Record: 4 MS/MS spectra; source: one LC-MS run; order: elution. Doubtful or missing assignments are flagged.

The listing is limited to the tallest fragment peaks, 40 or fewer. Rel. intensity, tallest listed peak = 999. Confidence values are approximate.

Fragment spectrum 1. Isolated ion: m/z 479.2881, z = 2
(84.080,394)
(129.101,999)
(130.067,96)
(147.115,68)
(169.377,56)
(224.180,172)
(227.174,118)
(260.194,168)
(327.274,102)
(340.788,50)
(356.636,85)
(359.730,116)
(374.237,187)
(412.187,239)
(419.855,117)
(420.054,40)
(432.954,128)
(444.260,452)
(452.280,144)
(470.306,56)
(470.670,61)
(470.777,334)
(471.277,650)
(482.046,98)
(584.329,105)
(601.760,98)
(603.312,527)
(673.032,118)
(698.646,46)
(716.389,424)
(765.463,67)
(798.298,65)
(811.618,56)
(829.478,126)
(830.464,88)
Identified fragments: 84.08 -> Imm-K-NH3, 129.10 -> y1-H2O, 147.12 -> y1, 224.18 -> b2-H2O, 260.19 -> y2, 327.27 -> a3, 374.24 -> y3, 452.28 -> b4-NH3, 470.78 -> precursor-NH3²⁺, 584.33 -> b5, 603.31 -> y5, 716.39 -> y6, 829.48 -> y7
Peptide call: KLLNN(deam)NIK
How sure: good
Could also be: KLLN(deam)NNIK (speculative)
Positional isomers that this scan does not fully resolve.
Explained intensity: 56%
Protein match: Sperm equatorial segment protein 1 (SPESP1, A0A3Q2HFA8)
Observed mass: 956.562 Da
Order not shown by the fragments: N4-N5

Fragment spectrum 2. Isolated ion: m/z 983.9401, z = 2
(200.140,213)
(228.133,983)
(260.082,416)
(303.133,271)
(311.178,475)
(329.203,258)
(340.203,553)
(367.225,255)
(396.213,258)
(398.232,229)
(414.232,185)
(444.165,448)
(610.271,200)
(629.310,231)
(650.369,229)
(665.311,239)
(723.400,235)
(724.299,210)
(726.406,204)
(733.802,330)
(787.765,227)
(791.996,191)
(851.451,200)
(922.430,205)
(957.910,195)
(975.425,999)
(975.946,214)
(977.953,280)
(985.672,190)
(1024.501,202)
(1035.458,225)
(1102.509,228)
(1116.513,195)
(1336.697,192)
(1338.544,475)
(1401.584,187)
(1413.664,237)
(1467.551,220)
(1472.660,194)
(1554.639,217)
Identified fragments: 200.14 -> a2, 228.13 -> b2, 414.23 -> b4, 733.80 -> y12²⁺, 975.43 -> precursor-NH3²⁺, 1035.46 -> y8, 1338.54 -> y11
Peptide call: QVVSSQN(deam)GMNAWDSWTR
How sure: tentative
Could also be: none in contention
Observed mass: 1965.866 Da

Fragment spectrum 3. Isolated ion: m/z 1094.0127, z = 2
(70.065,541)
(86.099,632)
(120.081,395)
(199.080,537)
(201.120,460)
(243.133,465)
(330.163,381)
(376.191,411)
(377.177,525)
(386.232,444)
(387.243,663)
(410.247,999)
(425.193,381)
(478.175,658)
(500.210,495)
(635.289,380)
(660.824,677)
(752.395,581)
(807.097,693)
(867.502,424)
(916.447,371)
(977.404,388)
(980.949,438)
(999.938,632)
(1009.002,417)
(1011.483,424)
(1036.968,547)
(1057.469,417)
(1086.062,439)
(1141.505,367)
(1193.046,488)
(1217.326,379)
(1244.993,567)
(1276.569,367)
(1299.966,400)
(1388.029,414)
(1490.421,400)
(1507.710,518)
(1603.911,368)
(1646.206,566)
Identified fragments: no ion series assigned
Peptide call: unknown
Observed mass: 2186.011 Da

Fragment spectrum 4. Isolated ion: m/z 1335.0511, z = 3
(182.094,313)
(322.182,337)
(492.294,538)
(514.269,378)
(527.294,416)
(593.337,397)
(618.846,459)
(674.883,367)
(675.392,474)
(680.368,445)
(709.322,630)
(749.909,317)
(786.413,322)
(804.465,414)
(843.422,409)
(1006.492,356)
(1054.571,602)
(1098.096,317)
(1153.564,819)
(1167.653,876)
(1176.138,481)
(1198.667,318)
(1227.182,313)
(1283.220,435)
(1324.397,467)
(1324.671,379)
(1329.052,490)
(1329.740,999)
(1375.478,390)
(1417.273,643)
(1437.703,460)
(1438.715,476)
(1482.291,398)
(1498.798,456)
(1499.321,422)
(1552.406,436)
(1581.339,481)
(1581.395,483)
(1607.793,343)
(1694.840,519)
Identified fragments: 322.18 -> y2, 492.29 -> y4, 593.34 -> y5, 618.85 -> b11-H2O²⁺, 675.39 -> b12-H2O²⁺, 680.37 -> y6, 749.91 -> b13²⁺, 843.42 -> y7, 1006.49 -> y8, 1054.57 -> b9, 1153.56 -> y9, 1167.65 -> b10, 1198.67 -> b21²⁺, 1227.18 -> b22²⁺, 1329.05 -> precursor-H2O³⁺, 1417.27 -> b26-NH3²⁺, 1437.70 -> y12, 1438.72 -> y12 M+1, 1498.80 -> b13, 1499.32 -> b27²⁺, 1607.79 -> y14, 1694.84 -> y15
Peptide call: APN(deam)YRQPIIISIMLQLSQQLSGINAVFYYSTGIFR
How sure: tentative
Could also be: APNYRQ(deam)PIIISIMLQLSQQLSGINAVFYYSTGIFR (speculative)
Positional isomers that this scan does not fully resolve.
Observed mass: 4002.131 Da

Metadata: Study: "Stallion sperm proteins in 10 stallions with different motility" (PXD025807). Organism(s): Equus caballus. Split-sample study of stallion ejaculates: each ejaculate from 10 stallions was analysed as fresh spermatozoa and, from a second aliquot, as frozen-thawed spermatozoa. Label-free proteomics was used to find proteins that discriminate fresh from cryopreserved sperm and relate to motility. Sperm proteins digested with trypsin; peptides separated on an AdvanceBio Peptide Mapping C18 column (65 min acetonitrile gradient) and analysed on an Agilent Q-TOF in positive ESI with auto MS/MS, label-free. Conditions of this sample: material: spermatozoa; method: reversed-phase UHPLC, positive ESI, Q-TOF, auto MS/MS, label-free. Proteins were digested with trypsin. Ion dissociation was performed by CID.